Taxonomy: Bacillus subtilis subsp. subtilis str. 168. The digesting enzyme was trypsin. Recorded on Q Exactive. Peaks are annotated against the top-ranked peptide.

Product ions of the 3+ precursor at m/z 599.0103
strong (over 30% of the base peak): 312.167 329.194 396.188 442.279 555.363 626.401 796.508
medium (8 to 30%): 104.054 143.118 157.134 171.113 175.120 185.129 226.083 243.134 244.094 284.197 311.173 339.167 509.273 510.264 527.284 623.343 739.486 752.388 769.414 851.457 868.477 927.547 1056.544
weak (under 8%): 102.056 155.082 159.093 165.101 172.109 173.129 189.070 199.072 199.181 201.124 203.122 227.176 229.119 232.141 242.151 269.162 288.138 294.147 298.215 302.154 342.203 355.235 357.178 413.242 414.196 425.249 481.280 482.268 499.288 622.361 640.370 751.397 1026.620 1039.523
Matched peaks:
175.120	y1 +R
232.141	y2 +G
329.194	y3 +P
165.101	y3 2+
442.279	y4 +L
555.363	y5 +I
626.401	y6 +A
739.486	y7 +L
796.508	y8 +G
927.547	y9 +M
1026.620	y10 +V
244.094	b2 +EN
357.178	b3 +I
414.196	b4 +G
527.284	b5 +L
640.370	b6 +I
769.414	b7 +E
868.477	b8 +V
1056.544	b10 +MG
312.167	y3-NH3
425.249	y4-NH3
226.083	b2-H2O
339.167	b3-H2O
396.188	b4-H2O
509.273	b5-H2O
622.361	b6-H2O
623.343	b6-NH3
751.397	b7-H2O
752.388	b7-NH3
851.457	b8-NH3
1039.523	b10-NH3
102.056	a1
499.288	a5
143.118	int(IG-CO)
155.082	int(PG)
157.134	int(LA-CO)
171.113	int(IG)
185.129	int(LA)
189.070	int(MG)
199.181	int(LI-CO)
201.124	int(EV-CO)
227.176	int(LI)
229.119	int(EV)
242.151	int(GLA)
243.134	int(IE)
284.197	int(IGL)
288.138	int(VMG)
298.215	int(LAI)
302.154	int(MGL)
342.203	int(IEV)
355.235	int(GLAI)
413.242	int(GLIE)
104.054	Imm-M
Sequence: ENIGLIEVMGLAILPGR
Chance of being right: 0.99
Precursor mass error: +1.0 ppm | Share of listed intensity explained: 94% | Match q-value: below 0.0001 | Source protein: Galactose-1-phosphate uridylyltransferase (galT, P39575) | Location: 400-416 | Species: Bacillus subtilis | Order not fixed by the main ion series: E1-N2